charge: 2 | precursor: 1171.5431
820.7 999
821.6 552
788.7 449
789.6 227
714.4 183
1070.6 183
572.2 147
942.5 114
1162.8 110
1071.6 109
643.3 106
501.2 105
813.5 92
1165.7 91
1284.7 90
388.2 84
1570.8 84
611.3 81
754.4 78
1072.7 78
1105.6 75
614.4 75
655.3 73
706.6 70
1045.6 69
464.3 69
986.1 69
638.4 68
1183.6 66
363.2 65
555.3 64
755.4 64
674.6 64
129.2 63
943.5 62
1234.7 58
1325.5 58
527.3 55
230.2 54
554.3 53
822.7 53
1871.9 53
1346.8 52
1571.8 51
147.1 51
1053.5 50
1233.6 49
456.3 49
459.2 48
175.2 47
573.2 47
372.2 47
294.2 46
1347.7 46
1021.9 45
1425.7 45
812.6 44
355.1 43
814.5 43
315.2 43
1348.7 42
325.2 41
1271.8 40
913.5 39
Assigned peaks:
mz,ion
147.1,y1
363.2,y3
464.3,y4
611.3,y5
714.4,y6
813.5,y7
942.5,y8
1070.6,y9
1183.6,y10
1284.7,y11
643.3,y11²⁺
1570.8,y14
986.1,y18²⁺
372.2,b4
501.2,b5
572.2,b6
943.5,b10
129.2,y1-H2O
1053.5,y9-NH3
1165.7,y10-H2O
355.1,b4-NH3
554.3,b6-H2O
555.3,b6-NH3
655.3,b7-H2O
754.4,b8-H2O
230.2,a3
1162.8,p-H2O²⁺
573.2,b6 13C
814.5,y7 13C
1571.8,y14 13C
Interpretation: LSGNEATVGNDTLQEVCFTSEK
Probability correct: 99%
Modifications: none; Intensity explained: 38%; Backbone bonds with an ion: 15 of 21; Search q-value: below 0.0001; Source protein: Telomere-associated protein RIF1 (Rif1, Q6PR54); Position in protein: 2049-2070; Taxon: Mus musculus; Observed mass: 2341.072 Da; Residues the ladder does not order: L1-N4, T7-V8, G9-N10, S20-E21

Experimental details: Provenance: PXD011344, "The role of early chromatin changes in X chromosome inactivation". The sample comes from Mus musculus. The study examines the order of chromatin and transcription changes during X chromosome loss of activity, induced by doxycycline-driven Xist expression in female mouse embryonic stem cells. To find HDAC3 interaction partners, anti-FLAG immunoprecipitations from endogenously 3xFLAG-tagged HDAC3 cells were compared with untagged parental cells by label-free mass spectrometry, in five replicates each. Sample conditions: strain: TX1072 female embryonic stem cell line or derived clone; material: embryonic stem cell nuclear extract; extract: anti-FLAG immunoprecipitation, on-bead digest. Cleaved with trypsin. Mass spectrometer: Orbitrap Fusion. Fragmentation method: HCD. Fragment masses are of low resolution, good to about 0.5 m/z.